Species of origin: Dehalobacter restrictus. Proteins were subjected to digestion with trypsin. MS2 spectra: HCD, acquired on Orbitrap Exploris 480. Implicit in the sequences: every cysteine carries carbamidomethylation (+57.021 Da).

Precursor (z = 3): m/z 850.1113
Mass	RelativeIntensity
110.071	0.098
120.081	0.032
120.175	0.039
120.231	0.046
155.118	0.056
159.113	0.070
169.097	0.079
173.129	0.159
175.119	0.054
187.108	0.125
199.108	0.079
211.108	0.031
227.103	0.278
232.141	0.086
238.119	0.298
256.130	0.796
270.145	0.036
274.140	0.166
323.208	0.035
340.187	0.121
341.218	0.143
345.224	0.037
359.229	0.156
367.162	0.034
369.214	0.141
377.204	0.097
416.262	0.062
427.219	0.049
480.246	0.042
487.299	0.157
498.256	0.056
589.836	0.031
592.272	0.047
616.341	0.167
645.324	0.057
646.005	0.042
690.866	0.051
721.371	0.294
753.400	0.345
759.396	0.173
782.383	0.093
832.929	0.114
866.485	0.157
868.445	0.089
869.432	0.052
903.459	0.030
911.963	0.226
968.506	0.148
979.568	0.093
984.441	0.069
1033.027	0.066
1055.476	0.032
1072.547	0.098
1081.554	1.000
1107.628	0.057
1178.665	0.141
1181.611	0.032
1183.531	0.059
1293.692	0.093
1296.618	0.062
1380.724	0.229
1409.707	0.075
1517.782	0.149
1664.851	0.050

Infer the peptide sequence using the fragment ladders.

The precursor m/z of 850.1113 at charge 3+ translates to a neutral mass of 2547.312 Da.

The y-ion series, read from the C-terminus, with a start of 19.018 (water plus a proton):
y1 175.119: +156.101 = R
y2 232.141: +57.022 = G
y3 345.224: +113.083 = L/I
y4 416.262: +71.038 = A
y5 487.299: +71.037 = A
y6 616.341: +129.042 = E
y7 753.400: +137.059 = H
y8 866.485: +113.085 = L/I
y9 979.568: +113.083 = L/I
y10 1107.628: +128.060 = Q
y11 1178.665: +71.037 = A
y12 1293.692: +115.027 = D
y13 1380.724: +87.032 = S
y14 1517.782: +137.058 = H
y15 1664.851: +147.069 = F
The gap from the last y ion to the whole peptide (MH+) is 883.47, which corresponds to a gap, not read here

Take a proton (1.007) as the start and read the b series from the N-terminus:
b2 187.108: +186.101 = a gap, perhaps S + V
b3 274.140: +87.032 = S

Joining the ladders at b 274.140 and y 1664.851: 610.34 = a gap, not read here

So far the sequence reads [186.101 Da]S[610.34 Da]FHSDAQLLHEAALGR, with masses in place of the unread parts. Leu and Ile weigh the same, so both are written L.

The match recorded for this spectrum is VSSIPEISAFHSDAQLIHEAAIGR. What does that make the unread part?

VS accounts for the 186.101 gap (calc. 186.100).
IPEISA accounts for the 610.34 gap (calc. 610.333).
Calculated mass 2547.308 Da; observed 2547.312 Da.

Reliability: 0.99
Annotated peaks: 110.071: imm(H), 120.081: imm(F), 159.113: a2, 169.097: b2-H2O, 175.119: y1, 187.108: b2, 199.108: internal PE-CO, 227.103: internal PE, 232.141: y2, 256.130: b3-H2O, 274.140: b3, 340.187: internal IPE, 345.224: y3, 369.214: b4-H2O, 377.204: y7^2, 416.262: y4, 427.219: internal SIPE, 487.299: y5, 498.256: internal PEISA, 589.836: y11^2, 616.341: y6, 645.324: internal PEISAF, 690.866: y13^2, 753.400: y7, 759.396: y14^2, 832.929: y15^2, 866.485: y8, 868.445: y16^2, 903.459: y17-NH3^2, 911.963: y17^2, 968.506: y18^2, 979.568: y9, 1033.027: y19^2, 1072.547: y20-H2O^2, 1081.554: y20^2, 1107.628: y10, 1178.665: y11, 1181.611: y22^2, 1293.692: y12, 1380.724: y13, 1517.782: y14, 1664.851: y15